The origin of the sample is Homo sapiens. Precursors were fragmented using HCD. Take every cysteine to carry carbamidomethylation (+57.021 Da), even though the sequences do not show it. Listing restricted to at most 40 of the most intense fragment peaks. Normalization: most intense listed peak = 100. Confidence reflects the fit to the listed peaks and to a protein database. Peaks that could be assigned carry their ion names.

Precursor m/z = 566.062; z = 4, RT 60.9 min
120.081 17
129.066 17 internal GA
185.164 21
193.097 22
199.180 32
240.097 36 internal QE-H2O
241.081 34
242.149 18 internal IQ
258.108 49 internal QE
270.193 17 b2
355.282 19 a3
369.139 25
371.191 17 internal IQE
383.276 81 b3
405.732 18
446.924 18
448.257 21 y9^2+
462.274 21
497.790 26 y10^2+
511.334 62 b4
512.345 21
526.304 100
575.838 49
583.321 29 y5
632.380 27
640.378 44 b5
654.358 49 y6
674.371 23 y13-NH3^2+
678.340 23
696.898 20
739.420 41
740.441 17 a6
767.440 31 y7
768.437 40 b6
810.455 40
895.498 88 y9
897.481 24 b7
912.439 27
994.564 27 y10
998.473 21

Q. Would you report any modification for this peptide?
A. The answer is no.

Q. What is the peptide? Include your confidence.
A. RLIQEQEQELVGALAADLHK - 99%

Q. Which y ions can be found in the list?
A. y5, y6, y7, y9 and y10.